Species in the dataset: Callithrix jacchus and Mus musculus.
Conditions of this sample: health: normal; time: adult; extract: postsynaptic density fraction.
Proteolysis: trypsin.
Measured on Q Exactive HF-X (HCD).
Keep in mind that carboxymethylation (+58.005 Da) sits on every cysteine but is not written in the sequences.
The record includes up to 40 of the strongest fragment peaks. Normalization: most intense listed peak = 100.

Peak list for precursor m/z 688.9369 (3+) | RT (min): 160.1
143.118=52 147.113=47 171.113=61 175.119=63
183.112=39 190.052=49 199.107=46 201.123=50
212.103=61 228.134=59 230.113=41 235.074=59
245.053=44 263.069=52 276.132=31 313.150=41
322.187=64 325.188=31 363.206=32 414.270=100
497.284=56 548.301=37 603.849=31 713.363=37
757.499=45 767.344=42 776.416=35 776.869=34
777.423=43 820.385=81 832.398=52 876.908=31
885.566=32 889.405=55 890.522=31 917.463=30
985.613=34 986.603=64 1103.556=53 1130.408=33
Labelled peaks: 147.11 = y1+, 767.34 = y6+, 1130.41 = y9+, 263.07 = b2+, 235.07 = a2+
Proposed sequence: CTLTQDSQCSDGLCCKK - fairly high
PTMs: only the fixed ones; Monoisotopic mass: 2063.7792 Da; Precursor error: +4.7 ppm; Observed mass: 2063.789 Da; Order taken from the database: C1-T2, L3-Q8, C9-D11, G12-K16